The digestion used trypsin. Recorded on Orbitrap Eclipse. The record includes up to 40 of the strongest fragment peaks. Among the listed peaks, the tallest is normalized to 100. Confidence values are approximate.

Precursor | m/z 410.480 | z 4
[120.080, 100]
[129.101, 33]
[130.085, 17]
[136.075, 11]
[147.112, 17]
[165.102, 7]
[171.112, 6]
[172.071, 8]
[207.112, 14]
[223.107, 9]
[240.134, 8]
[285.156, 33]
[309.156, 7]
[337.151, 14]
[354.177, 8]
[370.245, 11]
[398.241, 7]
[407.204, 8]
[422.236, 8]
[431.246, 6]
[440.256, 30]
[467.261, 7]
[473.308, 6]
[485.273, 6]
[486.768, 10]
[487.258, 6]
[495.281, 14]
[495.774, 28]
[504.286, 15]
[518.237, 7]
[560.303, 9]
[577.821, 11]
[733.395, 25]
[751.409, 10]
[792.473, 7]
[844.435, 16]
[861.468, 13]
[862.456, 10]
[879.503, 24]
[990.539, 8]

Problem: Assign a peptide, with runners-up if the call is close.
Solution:
1) IGNLSFQSYRPTKK, 0.99

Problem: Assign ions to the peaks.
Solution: 147.112 [y1]; 473.308 [y4]; 792.473 [y6]; 879.503 [y7]; 440.256 [y7^2]; 504.286 [y8^2]; 577.821 [y9^2]; 171.112 [b2]; 285.156 [b3]; 398.241 [b4]; 485.273 [b5]; 129.101 [y1-18]; 130.085 [y1-17]; 431.246 [y7-18^2]; 990.539 [y8-17]; 495.281 [y8-18^2]; 495.774 [y8-17^2]; 467.261 [b5-18]; 370.245 [a4]; 172.071 [internal-GN]; 407.204 [internal-SYR]; 120.080 [Imm-F]; 136.075 [Imm-Y]

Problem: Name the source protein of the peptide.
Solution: Cytochrome f (petA, P00155, Pisum sativum), residues 132 to 145.